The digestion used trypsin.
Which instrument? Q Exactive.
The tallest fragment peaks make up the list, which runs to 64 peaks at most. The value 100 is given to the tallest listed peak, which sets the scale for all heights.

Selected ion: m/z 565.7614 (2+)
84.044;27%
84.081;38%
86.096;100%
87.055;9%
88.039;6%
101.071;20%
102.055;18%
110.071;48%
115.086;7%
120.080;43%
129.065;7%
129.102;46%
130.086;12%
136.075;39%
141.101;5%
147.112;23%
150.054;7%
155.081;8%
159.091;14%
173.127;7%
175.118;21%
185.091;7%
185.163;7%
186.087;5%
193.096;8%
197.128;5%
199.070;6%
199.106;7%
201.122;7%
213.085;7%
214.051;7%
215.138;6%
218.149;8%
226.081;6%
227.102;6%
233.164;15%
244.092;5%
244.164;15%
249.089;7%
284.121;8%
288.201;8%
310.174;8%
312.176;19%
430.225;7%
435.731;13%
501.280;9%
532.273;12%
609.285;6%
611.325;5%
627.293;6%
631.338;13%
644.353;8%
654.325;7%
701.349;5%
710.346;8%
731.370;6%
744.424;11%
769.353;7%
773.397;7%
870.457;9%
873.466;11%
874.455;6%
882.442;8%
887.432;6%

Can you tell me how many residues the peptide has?
It has 9 residues.

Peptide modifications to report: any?
Modified: yes (oxidation on M2 and carbamidomethylation on C7).

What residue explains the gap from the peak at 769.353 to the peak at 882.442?
The spacing comes out at 113.089. That corresponds to leucine or isoleucine (L/I), residue mass 113.084.

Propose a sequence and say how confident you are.
1. TM(ox)LDLAC(cam)YK (prob. 99%)

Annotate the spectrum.
84.081 is immonium K-NH3, 86.096 is immonium L/I, 88.039 is immonium D, 129.102 is y1-H2O+, 130.086 is y1-NH3+, 136.075 is immonium Y, 147.112 is y1+, 185.091 is b2-CH4SO+, 249.089 is b2+, 310.174 is y2+, 654.325 is y5+, 769.353 is y6+, 882.442 is y7+